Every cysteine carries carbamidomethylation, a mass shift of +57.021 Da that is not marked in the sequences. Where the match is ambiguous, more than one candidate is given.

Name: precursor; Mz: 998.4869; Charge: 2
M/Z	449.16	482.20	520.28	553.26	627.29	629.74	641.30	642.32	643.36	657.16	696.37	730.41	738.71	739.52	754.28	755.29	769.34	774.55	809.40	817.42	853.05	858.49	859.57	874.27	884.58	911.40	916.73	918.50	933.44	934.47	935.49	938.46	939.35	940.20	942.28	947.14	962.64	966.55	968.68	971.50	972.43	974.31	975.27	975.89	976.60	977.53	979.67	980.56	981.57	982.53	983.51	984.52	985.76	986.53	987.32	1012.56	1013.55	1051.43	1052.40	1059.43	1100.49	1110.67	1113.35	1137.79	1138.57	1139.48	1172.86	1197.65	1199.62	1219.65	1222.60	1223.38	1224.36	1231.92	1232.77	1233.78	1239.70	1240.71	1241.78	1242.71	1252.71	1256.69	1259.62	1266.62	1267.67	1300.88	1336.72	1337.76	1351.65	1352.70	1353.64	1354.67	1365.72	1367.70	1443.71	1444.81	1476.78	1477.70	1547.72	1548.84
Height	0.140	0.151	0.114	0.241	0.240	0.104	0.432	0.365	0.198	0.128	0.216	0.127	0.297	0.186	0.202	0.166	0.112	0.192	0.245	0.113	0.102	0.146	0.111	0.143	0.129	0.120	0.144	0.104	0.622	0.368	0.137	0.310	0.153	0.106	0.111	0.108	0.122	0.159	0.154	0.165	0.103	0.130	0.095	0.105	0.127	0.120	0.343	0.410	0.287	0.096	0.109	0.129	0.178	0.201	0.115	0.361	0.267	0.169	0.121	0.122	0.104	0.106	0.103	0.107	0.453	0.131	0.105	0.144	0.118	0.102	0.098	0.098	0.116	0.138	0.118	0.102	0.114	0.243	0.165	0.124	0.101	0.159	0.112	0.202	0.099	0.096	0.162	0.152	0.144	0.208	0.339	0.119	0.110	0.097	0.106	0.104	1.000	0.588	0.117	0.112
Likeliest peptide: WDFAPLQSLELE[Methyl]AGYSR
P(correct): 90%
Molecular formula: C92H134N22O28
Neutral mass: 1994.959 Da
Order taken from the database: W1-F3, P5-L6, G14-R17
Explained peaks:
482.20  y4+
553.26  y5+ +A
696.37  y6+ +E[Methyl]
809.40  y7+ +L
938.46  y8+ +E
1051.43  y9+ +L
1138.57  y10+ +S
1266.62  y11+ +Q
1476.78  y13+ +PL
1547.72  y14+ +A
774.55  y14++
449.16  b3+ +WDF
520.28  b4+ +A
730.41  b6+ +PL
858.49  b7+ +Q
1443.71  b12+
939.35  y8+ iso1
1052.40  y9+ iso1
1139.48  y10+ iso1
1267.67  y11+ iso1
1444.81  b12+ iso1
1477.70  y13+ iso1
1548.84  y14+ iso1

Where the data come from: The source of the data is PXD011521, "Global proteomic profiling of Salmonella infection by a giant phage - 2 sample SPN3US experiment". Cleavage enzyme: trypsin. Tandem mass spectra were obtained on LTQ Orbitrap Velos. Low-resolution MS/MS; allow 0.5 m/z on fragment masses.